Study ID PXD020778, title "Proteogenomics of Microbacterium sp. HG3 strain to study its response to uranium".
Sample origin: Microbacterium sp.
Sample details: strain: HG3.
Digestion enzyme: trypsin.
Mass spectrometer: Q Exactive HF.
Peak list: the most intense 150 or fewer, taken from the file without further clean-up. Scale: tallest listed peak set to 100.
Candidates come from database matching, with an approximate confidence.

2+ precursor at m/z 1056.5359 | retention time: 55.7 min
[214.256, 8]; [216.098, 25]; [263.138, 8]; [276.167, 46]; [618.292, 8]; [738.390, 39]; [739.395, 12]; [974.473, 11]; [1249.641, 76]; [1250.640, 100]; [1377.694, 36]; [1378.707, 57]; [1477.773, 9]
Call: VYSQASVGAPPMSVPHLDTR
Estimated confidence: 90%
Calculated mass: 2111.0470 Da; Matched intensity: 94%; Cleavages seen: 5 of 19; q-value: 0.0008; Order not fixed by the main ion series: V1-Y2, S3-V7, G8-A9, P10-V14, P15-D18, T19-R20
Fragment assignments:
216.098 → int. SQ
263.138 → b_2
276.167 → y_2
618.292 → b_6-H2O
738.390 → y_6
739.395 → y_6 M+1
1249.641 → y_11
1250.640 → y_11 M+1
1377.694 → y_13
1378.707 → y_13 M+1